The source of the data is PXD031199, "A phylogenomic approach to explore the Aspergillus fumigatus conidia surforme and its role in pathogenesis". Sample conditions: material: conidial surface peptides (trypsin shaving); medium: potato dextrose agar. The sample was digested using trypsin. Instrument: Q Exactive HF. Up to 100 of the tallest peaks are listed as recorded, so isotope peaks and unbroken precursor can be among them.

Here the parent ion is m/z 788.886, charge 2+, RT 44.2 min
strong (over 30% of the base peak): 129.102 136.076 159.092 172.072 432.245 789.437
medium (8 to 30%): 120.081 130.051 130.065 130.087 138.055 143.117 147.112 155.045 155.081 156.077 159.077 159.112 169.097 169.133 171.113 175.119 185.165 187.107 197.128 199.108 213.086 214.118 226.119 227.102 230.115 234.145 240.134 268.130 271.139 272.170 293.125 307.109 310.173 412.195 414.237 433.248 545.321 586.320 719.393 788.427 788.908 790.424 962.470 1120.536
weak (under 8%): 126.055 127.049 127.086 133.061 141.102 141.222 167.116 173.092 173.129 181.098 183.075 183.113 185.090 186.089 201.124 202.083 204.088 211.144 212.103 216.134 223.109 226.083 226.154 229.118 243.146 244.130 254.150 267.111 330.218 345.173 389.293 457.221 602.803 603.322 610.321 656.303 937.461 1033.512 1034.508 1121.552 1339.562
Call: GNVWSAGDASSLPTSK [confident]
Modified residues: none
Formula: C67H105N19O25
Bonds covered: 10 of 15
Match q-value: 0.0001
Measured neutral mass: 1575.757 Da
Residues whose order the peaks leave open: G1-N2, G7-A9, P13-T14
Annotated peaks: y1-18 at 129.10; y1-17 at 130.09; y1 at 147.11; b2-17 at 155.05; W immonium at 159.09; b2 at 172.07; y2-18 at 216.13; y2 at 234.15; a3 at 243.15; b3 at 271.14; y4-18 at 414.24; y4 at 432.25; y4 isotope at 433.25; b4 at 457.22; y5 at 545.32; y7 at 719.39; y10 at 962.47; y11 at 1033.51; y11 isotope at 1034.51; y12 at 1120.54